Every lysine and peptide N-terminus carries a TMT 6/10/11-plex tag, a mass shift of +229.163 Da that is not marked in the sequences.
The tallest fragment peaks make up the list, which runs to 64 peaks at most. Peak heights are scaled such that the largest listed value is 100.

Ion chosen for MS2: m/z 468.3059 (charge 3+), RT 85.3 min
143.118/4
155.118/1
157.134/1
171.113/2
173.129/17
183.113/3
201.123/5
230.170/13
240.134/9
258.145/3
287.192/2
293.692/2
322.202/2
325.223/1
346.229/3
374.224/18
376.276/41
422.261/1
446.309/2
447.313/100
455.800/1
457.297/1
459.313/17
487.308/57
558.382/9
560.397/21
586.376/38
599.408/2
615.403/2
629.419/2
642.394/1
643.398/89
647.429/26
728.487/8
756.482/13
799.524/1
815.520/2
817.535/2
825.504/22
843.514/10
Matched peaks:
int GL-CO	143.118
int GL	171.113
int SL-CO	173.129
int SL-H2O	183.113
int SL	201.123
whole tag	230.170
int GLS-H2O	240.134
int GLS	258.145
b1	287.192
a2	346.229
b2	374.224
y1	376.276
y2	447.313
a3	459.313
b3	487.308
a4	558.382
y3	560.397
b4	586.376
a5	615.403
y4-H2O	629.419
b5	643.398
y4	647.429
a6	728.487
b6	756.482
y6-H2O	799.524
a7	815.520
y6	817.535
b7-H2O	825.504
b7	843.514
Peptide matches:
  GSLVGLSLAK (prob. 0.99)
Monoisotopic mass: 1401.8961 Da
Precursor error: -0.2 ppm
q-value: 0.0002
Protein match: Complex I assembly factor Egm, mitochondrial (Egm, Q5U117)
Location: 327-336
Protein's organism: Drosophila melanogaster
Stretches of unproven order: none

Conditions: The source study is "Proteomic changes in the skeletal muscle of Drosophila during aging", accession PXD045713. organism=Drosophila melanogaster. Recorded for this sample: run type: fraction series; strain: w1118; material: thorax (skeletal muscle), male; mixed conditions: age 1 week and 8 weeks; fraction: 14. Proteolysis was carried out with trypsin. Precursors were fragmented using HCD; instrument: Orbitrap Fusion.